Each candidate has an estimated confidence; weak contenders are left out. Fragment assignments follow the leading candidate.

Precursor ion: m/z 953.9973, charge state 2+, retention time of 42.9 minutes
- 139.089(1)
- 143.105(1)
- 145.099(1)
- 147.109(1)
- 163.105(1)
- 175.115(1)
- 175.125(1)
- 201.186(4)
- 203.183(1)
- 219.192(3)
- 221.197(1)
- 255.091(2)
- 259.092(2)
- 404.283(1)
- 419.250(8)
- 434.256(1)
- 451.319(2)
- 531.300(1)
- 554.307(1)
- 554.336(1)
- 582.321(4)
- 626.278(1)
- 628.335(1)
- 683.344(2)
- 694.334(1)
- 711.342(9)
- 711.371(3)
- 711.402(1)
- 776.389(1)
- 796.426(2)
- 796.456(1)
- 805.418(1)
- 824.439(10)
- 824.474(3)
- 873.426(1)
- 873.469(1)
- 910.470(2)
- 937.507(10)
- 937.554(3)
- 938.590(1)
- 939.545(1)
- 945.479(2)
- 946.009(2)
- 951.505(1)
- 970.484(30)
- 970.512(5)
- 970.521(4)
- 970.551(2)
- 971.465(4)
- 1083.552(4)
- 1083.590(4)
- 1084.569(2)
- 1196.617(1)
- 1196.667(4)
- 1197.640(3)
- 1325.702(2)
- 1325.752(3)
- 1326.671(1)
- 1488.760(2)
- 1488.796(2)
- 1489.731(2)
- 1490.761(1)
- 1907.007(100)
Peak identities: 175.115 y1 +R, 531.300 y4 +WGI, 776.389 y6 +MN, 873.426 y7 +P, 970.484 y8 +P, 1083.590 y9 +I, 1196.667 y10 +I, 1325.702 y11 +E, 1488.760 y12 +Y, 419.250 b1 +[iTRAQ8plex]-N, 582.321 b2 +Y, 711.371 b3 +E, 824.439 b4 +I, 937.507 b5 +I, 628.335 y5-NH3, 694.334 b3-NH3, 554.336 a2, 683.344 a3, 796.456 a4, 945.479 precursor-NH3^2, 1907.007 precursor, 626.278 internal-PPMNW
Best match: [iTRAQ8plex]-NYEIIPPMNWGIR
Conf.: 99%
Competing matches: none close
PTMs: an iTRAQ 8-plex tag on the N-terminus
Molecular formula: C81[13C]7H135N22[15N]O22S
Calculated mass: 1906.0078 Da
Intensity explained: 69%
Cleavages seen: 9 of 12
Observed mass: 1905.980 Da
Stretches of unproven order: M8-N9, W10-I12

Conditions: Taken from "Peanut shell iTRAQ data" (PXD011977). In terms of species, the sample is from Arachis hypogaea. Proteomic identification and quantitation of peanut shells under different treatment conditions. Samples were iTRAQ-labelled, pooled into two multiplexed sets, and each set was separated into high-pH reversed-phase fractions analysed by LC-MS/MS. The sample: run type: fraction series; material: shell; extract: high-pH reversed-phase peptide fraction; itraq channels: mixed treatment conditions. The digest was prepared with trypsin. The mass spectrometer was TripleTOF 5600.